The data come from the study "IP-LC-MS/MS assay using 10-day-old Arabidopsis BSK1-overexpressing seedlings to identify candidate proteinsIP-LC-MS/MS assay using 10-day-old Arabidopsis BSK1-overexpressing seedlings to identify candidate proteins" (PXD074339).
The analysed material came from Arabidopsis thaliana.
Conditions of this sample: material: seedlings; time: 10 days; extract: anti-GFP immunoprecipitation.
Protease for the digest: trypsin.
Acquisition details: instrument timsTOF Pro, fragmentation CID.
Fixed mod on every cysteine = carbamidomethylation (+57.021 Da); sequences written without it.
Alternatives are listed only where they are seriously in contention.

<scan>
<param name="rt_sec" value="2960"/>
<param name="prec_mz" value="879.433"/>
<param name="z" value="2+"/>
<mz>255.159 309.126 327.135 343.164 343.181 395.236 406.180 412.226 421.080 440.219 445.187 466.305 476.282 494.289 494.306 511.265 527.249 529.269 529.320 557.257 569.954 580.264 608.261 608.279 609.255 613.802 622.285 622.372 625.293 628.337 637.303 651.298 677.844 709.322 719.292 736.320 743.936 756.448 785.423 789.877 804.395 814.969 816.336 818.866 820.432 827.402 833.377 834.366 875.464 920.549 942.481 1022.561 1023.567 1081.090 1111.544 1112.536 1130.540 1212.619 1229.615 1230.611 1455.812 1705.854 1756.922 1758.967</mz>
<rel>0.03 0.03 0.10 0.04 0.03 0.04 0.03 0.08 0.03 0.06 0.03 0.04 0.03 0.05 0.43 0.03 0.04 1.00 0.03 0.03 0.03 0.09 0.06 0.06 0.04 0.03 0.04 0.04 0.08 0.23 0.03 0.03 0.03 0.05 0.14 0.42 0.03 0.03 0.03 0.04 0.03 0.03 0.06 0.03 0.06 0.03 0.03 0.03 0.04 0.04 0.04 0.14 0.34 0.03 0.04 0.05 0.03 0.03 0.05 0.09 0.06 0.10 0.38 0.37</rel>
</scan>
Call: CGINYQPPTVVPGGDLA
Confidence: 90%
Alternatives: none close
PTMs: only the fixed ones | Explained intensity: 53% | Cleavages seen: 6 of 16 | Observed mass: 1756.851 Da | Peptide ends: one end was not made by the enzyme
What each peak is:
327.135,int(PGGD)
343.164,int(GGDL)
395.236,int(PPTV)
406.180,int(NYQ)
440.219,int(PGGDL)
445.187,b4
494.306,int(PPTVV)
511.265,y6-H2O
529.269,y6
580.264,a5
608.261,b5
628.337,y7
719.292,b6-NH3
736.320,b6
816.336,b7-NH3
833.377,b7
1022.561,y11
1112.536,b10-H2O
1130.540,b10
1229.615,b11